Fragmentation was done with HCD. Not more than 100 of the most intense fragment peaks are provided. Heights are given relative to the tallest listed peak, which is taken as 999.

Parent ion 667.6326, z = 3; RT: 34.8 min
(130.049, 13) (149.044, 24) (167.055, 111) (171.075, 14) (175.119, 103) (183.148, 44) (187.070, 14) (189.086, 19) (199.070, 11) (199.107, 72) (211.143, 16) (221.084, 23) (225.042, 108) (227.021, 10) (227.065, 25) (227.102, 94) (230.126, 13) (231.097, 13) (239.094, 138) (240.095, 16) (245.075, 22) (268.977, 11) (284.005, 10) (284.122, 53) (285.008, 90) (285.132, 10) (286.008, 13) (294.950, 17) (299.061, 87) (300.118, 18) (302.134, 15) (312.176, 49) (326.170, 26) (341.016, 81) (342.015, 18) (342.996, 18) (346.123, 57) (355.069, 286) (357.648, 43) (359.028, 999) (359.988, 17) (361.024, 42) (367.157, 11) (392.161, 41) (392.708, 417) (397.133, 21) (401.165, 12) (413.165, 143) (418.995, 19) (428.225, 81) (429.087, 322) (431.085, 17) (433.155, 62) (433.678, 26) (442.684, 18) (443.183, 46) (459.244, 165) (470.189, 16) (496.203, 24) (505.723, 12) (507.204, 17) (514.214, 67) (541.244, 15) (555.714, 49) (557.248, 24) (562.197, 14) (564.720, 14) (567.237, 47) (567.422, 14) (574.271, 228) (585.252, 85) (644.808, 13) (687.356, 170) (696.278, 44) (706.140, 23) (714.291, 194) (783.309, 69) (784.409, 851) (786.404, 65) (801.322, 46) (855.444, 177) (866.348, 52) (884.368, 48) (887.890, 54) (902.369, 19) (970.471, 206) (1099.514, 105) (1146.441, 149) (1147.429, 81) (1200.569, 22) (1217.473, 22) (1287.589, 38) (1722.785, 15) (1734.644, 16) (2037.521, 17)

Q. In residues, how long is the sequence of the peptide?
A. 18 residues.

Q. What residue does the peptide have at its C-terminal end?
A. Arginine, written R.

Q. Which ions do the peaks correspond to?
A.
y1 +R	175.119
y2 +H	312.176
y3 +F	459.244
y3(2+)	230.126
y4 +D	574.271
y5 +L	687.356
y6 +P	784.409
y6(2+)	392.708
y7 +A	855.444
y7(2+)	428.225
y8 +D	970.471
y9 +E	1099.514
y10 +T	1200.569
y11 +S	1287.589
y16(2+)	887.890
b2 +PE	227.102
b3 +G	284.122
b4 +E	413.165
b5 +T	514.214
b6 +A	585.252
b7 +E	714.291
b8 +S	801.322
b9 +T	902.369
b11 +ED	1146.441
b12 +A	1217.473
y4-NH3	557.248
b5-H2O	496.203
b6-H2O	567.237
b7-H2O	696.278
b8-H2O	783.309
b9-H2O	884.368
a2	199.107
int(ST-H2O)	171.075
int(PL-CO)	183.148
int(EG)	187.070
int(ST)	189.086
int(PL)	211.143
int(ED-H2O)	227.065
int(ET)	231.097
int(ED)	245.075
int(FH)	285.132
int(ETA)	302.134
int(PLD)	326.170
int(TED)	346.123
int(STED)	433.155

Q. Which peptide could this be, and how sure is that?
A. PEGETAESTEDAPLDFHR
Match confidence: 99%
Competing matches: none

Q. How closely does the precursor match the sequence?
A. Calculated m/z 667.6326 implies an error of 0.0 ppm.

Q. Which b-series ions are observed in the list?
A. b2, b3, b4, b5, b6, b7, b8, b9, b11 and b12.

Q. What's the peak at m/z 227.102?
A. Peak m/z 227.102 -> b2: the first 2 residues (PE), charge 1+.

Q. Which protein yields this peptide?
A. Alpha-protein kinase 1 (ALPK1, Q96QP1), residues 787 to 804.